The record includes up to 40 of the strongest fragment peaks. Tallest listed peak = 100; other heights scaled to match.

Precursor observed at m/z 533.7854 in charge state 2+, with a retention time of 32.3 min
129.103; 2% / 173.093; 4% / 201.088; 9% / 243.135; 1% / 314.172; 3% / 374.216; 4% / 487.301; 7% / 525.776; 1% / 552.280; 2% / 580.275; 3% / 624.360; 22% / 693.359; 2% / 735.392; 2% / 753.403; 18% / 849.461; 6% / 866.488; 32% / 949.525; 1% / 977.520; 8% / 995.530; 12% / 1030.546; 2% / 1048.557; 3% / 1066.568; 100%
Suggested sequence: AELEHLRQA
Chance of being right: 99%
Calculated mass: 1065.5567 Da
Share of listed intensity explained: 97%
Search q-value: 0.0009
Protein match: Ski oncogene (SKI, P12755)
Protein positions: 540-548
Taxon: Homo sapiens
Stretches of unproven order: none
Peak identities:
a2	173.093
b2	201.088
internal EL	243.135
b3	314.172
y3	374.216
y4	487.301
a5	552.280
b5	580.275
y5	624.360
b6	693.359
y6-H2O	735.392
y6	753.403
b7	849.461
y7	866.488
a8	949.525
b8	977.520
y8	995.530
p	1066.568

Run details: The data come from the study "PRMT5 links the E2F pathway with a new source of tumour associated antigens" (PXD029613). Sample source (organism): Homo sapiens. Sample conditions: strain: HCT116; material: colon cancer cells. The workflow contained no protease digestion step. The spectra were recorded on Orbitrap Fusion Lumos.